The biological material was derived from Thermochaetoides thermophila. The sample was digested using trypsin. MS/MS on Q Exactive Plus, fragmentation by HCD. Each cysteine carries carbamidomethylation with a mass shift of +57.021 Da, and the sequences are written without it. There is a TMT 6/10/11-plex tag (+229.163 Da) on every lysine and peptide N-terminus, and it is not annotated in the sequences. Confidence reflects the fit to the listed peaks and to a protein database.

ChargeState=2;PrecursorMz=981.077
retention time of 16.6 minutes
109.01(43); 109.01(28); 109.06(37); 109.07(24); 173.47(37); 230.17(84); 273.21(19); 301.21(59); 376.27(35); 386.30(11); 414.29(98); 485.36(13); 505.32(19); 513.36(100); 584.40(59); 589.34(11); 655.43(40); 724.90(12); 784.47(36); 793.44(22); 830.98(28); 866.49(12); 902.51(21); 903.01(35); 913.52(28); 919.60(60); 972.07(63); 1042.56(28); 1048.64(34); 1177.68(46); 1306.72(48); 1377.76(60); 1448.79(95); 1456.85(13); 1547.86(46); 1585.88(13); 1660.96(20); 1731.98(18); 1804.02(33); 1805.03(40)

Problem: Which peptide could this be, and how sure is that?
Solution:
1. ALVAAEEEGKEK (confidence 99%)

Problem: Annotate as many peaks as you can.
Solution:
230.17 tag ion
273.21 a1
301.21 b1
376.27 y1
386.30 a2
414.29 b2
485.36 a3
505.32 y2
513.36 b3
584.40 b4
589.34 y6^2
655.43 b5
724.90 y9^2
784.47 b6
793.44 b11^2
830.98 y11^2
913.52 b7
919.60 y4
972.07 precursor-H2O^2
1042.56 b8
1048.64 y5
1177.68 y6
1306.72 y7
1377.76 y8
1448.79 y9
1547.86 y10
1585.88 b11
1660.96 y11